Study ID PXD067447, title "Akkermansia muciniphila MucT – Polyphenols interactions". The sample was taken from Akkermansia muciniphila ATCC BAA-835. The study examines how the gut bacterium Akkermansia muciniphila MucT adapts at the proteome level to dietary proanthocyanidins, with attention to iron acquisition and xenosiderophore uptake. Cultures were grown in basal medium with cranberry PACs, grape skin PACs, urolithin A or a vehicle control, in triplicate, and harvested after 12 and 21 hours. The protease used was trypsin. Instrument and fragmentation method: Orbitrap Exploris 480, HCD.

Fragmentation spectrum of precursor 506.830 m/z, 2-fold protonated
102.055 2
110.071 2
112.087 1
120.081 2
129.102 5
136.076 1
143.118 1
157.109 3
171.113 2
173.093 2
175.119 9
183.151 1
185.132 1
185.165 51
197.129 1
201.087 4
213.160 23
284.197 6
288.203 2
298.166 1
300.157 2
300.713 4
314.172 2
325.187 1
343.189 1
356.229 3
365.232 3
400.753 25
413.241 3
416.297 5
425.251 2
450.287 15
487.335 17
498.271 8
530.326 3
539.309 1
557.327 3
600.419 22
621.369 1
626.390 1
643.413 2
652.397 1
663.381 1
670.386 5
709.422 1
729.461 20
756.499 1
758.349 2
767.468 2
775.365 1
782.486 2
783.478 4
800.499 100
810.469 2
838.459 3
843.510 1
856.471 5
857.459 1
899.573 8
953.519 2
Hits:
#1 LVAELAKLR: 0.99
Mods: none
Intensity explained: 84%
Bonds covered: 8 of 8
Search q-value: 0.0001
From protein: HlyD family efflux transporter periplasmic adaptor subunit (Amuc_0694, B2UPZ6)
Protein positions: 199-207
Neutral mass: 1011.645 Da
Residues whose order the peaks leave open: none
Assigned peaks:
* 102.055 = imm(E)
* 112.087 = imm(R-NH3)
* 143.118 = int VA-CO
* 157.109 = y1-H2O
* 171.113 = int VA
* 173.093 = int AE-CO
* 175.119 = y1
* 185.165 = a2
* 201.087 = int AE
* 213.160 = b2
* 284.197 = b3
* 288.203 = y2
* 300.157 = int VAE
* 300.713 = y5^2
* 314.172 = int AEL
* 356.229 = y6-H2O^2
* 365.232 = y6^2
* 400.753 = y7^2
* 413.241 = b4
* 416.297 = y3
* 450.287 = y8^2
* 487.335 = y4
* 600.419 = y5
* 729.461 = y6
* 782.486 = y7-H2O
* 783.478 = y7-NH3
* 800.499 = y7
* 899.573 = y8
Likely also present: RWPVLGER, charge 2, m/z 506.79; its peaks: b2 343.189, b4 539.309, b5 652.397, y6 670.386, b7 838.459, y7 856.471